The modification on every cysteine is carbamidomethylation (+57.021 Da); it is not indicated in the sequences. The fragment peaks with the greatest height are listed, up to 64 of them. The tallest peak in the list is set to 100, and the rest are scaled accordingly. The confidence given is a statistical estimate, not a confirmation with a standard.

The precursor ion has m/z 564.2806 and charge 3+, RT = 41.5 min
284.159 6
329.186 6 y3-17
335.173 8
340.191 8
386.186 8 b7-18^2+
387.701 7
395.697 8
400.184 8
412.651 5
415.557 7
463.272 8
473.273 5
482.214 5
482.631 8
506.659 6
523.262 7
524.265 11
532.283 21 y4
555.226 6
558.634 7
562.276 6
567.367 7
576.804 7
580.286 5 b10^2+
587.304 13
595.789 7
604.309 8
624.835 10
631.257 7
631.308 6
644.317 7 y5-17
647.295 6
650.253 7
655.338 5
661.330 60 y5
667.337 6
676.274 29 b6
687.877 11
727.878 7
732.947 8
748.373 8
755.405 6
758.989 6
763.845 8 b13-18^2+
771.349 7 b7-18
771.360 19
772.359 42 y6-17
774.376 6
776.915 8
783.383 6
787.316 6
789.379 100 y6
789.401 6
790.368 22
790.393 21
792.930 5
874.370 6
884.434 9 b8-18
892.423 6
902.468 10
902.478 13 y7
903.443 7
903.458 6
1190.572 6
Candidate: DSKDETLIQEWQAK (prob. 0.90)
Elemental formula: C73H115N19O27 | Calculated monoisotopic mass: 1689.8210 Da | Share of listed intensity explained: 44% | Bonds covered: 5 of 13 | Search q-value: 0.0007 | Protein match: Gelsolin-like domain-containing protein (NEF87_003151, A0ABY6HTX3) | Position in protein: 286-299

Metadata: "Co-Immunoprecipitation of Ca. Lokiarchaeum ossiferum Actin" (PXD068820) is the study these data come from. Taxon: Candidatus Lokiarchaeum ossiferum. Conditions of this sample: material: formaldehyde-crosslinked cell lysate; treatment: anti-Lokiactin antibody pull-down; extract: immunoprecipitation, on-bead digest. Protease: trypsin. Instrument: timsTOF HT.